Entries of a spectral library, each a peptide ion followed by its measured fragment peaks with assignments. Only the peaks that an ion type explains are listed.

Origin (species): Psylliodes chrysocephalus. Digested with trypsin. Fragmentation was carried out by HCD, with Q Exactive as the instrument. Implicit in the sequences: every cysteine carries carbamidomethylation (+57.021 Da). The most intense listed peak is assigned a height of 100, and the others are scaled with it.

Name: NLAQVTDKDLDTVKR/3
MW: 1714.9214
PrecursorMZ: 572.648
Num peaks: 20
175.119 16 y1
200.139 99 a2
228.134 44 b2
282.144 5 b3-NH3
299.171 20 b3
366.224 6 y6++
487.786 9 y8++
503.334 15 y4
595.823 22 y10++
618.360 9 y5
645.357 30 y11++
700.382 9 y12-H2O++
700.874 26 y12-NH3++
709.387 26 y12++
731.443 7 y6
735.898 7 y13-H2O++
744.905 100 y13++
846.469 13 y7
974.558 6 y8
1190.640 12 y10
P(correct): 0.99

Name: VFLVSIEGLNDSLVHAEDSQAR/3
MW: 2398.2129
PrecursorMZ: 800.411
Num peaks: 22
175.119 25 y1
201.123 13 int(SI)
219.149 50 a2
228.135 22 int(LN)
247.144 100 b2
360.229 59 b3
461.250 20 y4
559.251 16 y5-NH3
705.311 13 y6
721.333 12 y13++
776.357 31 y7
777.879 10 y14++
806.390 52 y15++
861.909 17 y16-H2O++
870.911 46 y16++
913.412 61 y8
927.452 30 y17++
962.461 15 y18-NH3++
970.970 67 y18++
1012.483 30 y9
1020.503 32 y19++
1212.588 14 y11
P(correct): 0.99

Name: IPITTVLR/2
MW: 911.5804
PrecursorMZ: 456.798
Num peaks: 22
70.066 52 Imm-P
72.081 7 Imm-V
74.061 2 Imm-T
86.097 80 Imm-L/I
175.119 10 y1
183.149 87 a2
187.144 4 int(IT-CO)
201.124 3 int(TV)
211.144 50 b2
215.139 3 int(IT)
271.177 2 y2-NH3
288.204 3 y2
294.182 3 int(PIT-H2O)
312.192 5 int(PIT)
324.229 2 b3
387.268 3 y3
391.250 21 y7-H2O++
400.255 100 y7++
488.319 14 y4
589.366 75 y5
702.450 27 y6
799.503 15 y7
P(correct): 0.99

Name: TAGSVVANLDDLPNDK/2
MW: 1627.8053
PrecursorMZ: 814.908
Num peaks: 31
129.102 10 y1-H2O
145.097 17 a2
147.113 10 y1
173.092 23 b2
212.103 6 b3-H2O
228.134 5 int(NL)
230.114 14 b3
244.128 8 y2-H2O
286.175 10 int(SVV)
299.135 32 b4-H2O
315.164 6 int(AGSV)
317.145 20 b4
326.172 5 int(DLP)
327.128 8 int(PND)
357.214 8 int(SVVA)
388.218 12 a5
398.202 37 b5-H2O
416.213 18 b5
455.223 9 y4-H2O
456.210 8 y4-NH3
473.235 100 y4
497.272 13 b6-H2O
568.310 8 b7-H2O
586.320 28 b7
701.347 12 y6
929.460 15 y8
1043.502 30 b11
1114.537 62 y10
1213.605 51 y11
1312.674 10 y12
1456.739 7 y14
P(correct): 0.99

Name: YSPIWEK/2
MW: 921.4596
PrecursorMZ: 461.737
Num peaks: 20
70.066 26 Imm-P
84.081 9 Imm-K-NH3
86.097 33 Imm-L/I
102.055 12 Imm-E
129.102 15 y1-H2O
130.087 6 y1-NH3
136.076 100 Imm-Y
147.113 16 y1
183.149 15 int(PI-CO)
211.144 10 int(PI)
223.108 79 a2
251.103 24 b2
276.153 3 y2
316.130 5 int(WE)
336.689 58 y5++
397.221 8 int(PIW)
526.264 7 int(PIWE)
575.315 10 y4
672.373 29 y5
759.404 6 y6
P(correct): 0.95

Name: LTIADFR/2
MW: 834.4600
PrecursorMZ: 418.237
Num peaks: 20
74.061 3 Imm-T
86.097 100 Imm-L/I
88.040 4 Imm-D
120.081 31 Imm-F
157.134 4 int(IA-CO)
158.093 2 y1-NH3
175.119 7 y1
185.128 3 int(IA)
187.144 42 a2
197.129 9 b2-H2O
215.139 23 b2
300.153 3 int(IAD)
305.161 3 y2-NH3
310.212 5 b3-H2O
311.171 3 y5++
322.187 44 y2
437.214 5 y3
508.252 17 y4
621.336 18 y5
722.383 5 y6
P(correct): 0.99